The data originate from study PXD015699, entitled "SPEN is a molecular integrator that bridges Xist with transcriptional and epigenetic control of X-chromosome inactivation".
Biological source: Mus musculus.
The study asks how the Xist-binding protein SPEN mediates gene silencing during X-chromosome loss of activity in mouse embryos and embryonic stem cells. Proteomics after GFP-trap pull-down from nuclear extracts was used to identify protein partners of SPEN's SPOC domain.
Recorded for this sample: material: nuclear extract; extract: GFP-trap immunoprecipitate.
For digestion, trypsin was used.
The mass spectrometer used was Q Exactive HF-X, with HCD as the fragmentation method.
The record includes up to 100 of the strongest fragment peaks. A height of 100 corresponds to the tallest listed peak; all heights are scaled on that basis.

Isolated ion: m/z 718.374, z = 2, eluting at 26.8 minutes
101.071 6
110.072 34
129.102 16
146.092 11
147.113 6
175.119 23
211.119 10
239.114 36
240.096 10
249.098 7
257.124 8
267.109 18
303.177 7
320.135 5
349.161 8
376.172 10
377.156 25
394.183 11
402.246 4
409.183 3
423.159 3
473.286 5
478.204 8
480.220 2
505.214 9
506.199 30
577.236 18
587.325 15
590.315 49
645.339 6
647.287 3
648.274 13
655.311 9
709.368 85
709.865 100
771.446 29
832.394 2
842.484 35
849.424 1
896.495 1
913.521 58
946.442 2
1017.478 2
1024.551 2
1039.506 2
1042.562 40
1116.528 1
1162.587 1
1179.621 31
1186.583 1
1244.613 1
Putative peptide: QQHEAAALNAVQR
Estimated confidence: very high, 99%
Competing matches: -
Mods: none | Chemical formula: C59H98N22O20 | Theoretical neutral mass: 1434.7328 Da | Intensity explained: 90% | Backbone bonds with an ion: 10 of 12 | Observed mass: 1434.733 Da
Identified fragments: 175.119 y1, 303.177 y2, 402.246 y3, 473.286 y4, 587.325 y5, 771.446 y7, 842.484 y8, 913.521 y9, 1042.562 y10, 1179.621 y11, 590.315 y11^2+, 257.124 b2, 394.183 b3, 849.424 b8, 896.495 y9-17, 1024.551 y10-18, 1162.587 y11-17, 645.339 y12-18^2+, 239.114 b2-18, 240.096 b2-17, 376.172 b3-18, 377.156 b3-17, 505.214 b4-18, 506.199 b4-17, 577.236 b5-17, 647.287 b6-18, 648.274 b6-17, 832.394 b8-17, 946.442 b9-17, 1017.478 b10-17, 101.071 a1, 709.368 prec-18^2+, 709.865 prec-17^2+, 249.098 internal HE-18, 267.109 internal HE, 409.183 internal HEAA, 110.072 Imm-H